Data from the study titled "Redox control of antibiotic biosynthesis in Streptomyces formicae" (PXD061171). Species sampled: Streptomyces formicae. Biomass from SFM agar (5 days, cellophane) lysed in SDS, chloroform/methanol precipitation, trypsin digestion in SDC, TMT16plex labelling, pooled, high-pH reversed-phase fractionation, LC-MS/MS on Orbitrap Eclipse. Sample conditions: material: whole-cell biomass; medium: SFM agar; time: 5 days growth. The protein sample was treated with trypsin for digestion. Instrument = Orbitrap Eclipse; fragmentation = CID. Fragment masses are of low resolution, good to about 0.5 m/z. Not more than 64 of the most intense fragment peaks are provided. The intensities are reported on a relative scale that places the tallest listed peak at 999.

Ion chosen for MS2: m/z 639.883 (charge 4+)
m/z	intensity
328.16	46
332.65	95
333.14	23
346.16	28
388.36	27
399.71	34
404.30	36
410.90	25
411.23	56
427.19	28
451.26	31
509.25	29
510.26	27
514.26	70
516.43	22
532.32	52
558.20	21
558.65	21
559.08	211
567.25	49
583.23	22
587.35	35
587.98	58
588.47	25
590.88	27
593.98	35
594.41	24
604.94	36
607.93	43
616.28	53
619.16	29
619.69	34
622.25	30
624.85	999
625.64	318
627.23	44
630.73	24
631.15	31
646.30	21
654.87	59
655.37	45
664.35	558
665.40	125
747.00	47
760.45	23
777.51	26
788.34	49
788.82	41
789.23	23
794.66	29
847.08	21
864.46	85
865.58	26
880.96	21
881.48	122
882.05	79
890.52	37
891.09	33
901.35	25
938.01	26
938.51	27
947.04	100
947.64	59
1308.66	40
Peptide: [+304.2071]-VPDVTK[+304.2071]PFTVSLPGVVHR
Confidence: 0.99
PTMs: a TMTpro tag on the N-terminus and a TMTpro tag on K6; Share of listed intensity explained: 55%; From protein: Xaa-Pro dipeptidyl-peptidase C-terminal domain-containing protein (KY5_6827, A0A291QK77); Species: Streptomyces formicae; Order taken from the database: P2-D3, V4-K6, P7-V10, G14-V15, V16-R18
Assigned peaks: y6^2 (332.65); b1 (404.30); y3 (411.23); y5 (567.25); b3 (616.28); b6^2 (624.85); y12^2 (654.87); y6 (664.35); y6 13C (665.40); y7-17 (760.45); y7 (777.51); b10^2 (847.08); y8 (864.46); y8 13C (865.58); b11-18^2 (881.48); b11^2 (890.52); b12^2 (947.04); y12 (1308.66)